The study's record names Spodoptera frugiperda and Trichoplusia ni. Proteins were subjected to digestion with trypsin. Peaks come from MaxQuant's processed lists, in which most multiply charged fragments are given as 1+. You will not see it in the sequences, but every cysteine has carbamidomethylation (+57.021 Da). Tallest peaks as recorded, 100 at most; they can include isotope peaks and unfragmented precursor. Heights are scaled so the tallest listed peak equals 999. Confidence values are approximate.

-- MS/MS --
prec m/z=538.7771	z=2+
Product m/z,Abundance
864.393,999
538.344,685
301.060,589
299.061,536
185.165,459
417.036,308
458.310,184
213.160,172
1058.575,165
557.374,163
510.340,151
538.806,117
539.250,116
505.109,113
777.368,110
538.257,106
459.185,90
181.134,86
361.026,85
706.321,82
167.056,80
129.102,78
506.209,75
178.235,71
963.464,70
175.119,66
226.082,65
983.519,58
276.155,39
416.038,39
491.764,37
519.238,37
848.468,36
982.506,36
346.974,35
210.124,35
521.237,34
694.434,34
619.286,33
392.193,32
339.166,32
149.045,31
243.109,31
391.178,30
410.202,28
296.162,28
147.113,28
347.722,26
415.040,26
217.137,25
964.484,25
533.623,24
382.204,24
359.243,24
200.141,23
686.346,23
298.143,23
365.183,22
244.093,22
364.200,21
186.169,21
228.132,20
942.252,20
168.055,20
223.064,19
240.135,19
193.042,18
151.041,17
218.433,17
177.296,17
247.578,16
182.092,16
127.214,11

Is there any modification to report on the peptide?
No.

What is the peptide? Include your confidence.
1. LVSASLDDEK, 99%

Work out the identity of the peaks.
147.113,y1 +K
276.155,y2 +E
391.178,y3 +D
506.209,y4 +D
619.286,y5 +L
706.321,y6 +S
777.368,y7 +A
864.393,y8 +S
963.464,y9 +V
213.160,b2 +LV
129.102,y1-18
185.165,a2
186.169,a2 13C

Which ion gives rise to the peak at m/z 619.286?
m/z 619.286 corresponds to y5, i.e. the last 5 residues (LDDEK), charge 1+.

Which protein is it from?
Uncharacterized HIT-like protein slr1234 isoform X1 (LOC113504098, A0A7E5WMP5, Trichoplusia ni), residues 55 to 64.

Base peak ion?
At m/z 864.393: y8, corresponding to the last 8 residues (SASLDDEK), charge 1+.